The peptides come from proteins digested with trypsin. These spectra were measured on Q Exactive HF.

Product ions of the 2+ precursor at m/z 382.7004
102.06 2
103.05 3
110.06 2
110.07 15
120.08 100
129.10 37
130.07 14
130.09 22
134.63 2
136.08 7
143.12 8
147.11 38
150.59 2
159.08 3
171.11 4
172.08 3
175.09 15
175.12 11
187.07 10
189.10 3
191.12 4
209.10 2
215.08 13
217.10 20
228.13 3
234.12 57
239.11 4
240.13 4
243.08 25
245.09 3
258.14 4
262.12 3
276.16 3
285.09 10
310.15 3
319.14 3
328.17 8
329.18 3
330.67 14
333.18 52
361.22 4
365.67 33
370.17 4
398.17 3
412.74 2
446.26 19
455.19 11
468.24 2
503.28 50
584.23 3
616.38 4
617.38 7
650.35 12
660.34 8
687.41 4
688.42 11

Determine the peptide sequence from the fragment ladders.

Neutral mass 763.386 Da (precursor m/z 382.7004, 2+).

The y ladder begins at 19.018 (water plus a proton) and is read from the C-terminus:
y1 147.11: +128.09 = K
y2 276.16: +129.05 = E
y3 333.18: +57.02 = G
y4 446.26: +113.08 = L/I
y5 503.28: +57.02 = G
y6 650.35: +147.07 = F
The last y ion falls 114.04 short of MH+, which corresponds to N

b series, reading in from the N-terminus, initial value a proton (1.007):
b2 262.12: +261.11 = a gap consistent with F + N
b3 319.14: +57.02 = G

Peptide: NFGIGEK | calculated mass: 763.386 Da. Telling L from I takes more than these masses.

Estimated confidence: secure
What each peak is: y1 = 147.11 | y2 = 276.16 | y3 = 333.18 | y4 = 446.26 | y5 = 503.28 | y6 = 650.35 | b2 = 262.12 | b3 = 319.14 | y1-H2O = 129.10 | y1-NH3 = 130.09 | y2-H2O = 258.14 | b2-NH3 = 245.09 | a2 = 234.12 | int(GI-CO) = 143.12 | int(GE-CO) = 159.08 | int(GI) = 171.11 | int(GE) = 187.07 | int(GIG) = 228.13 | imm E = 102.06 | imm F = 120.08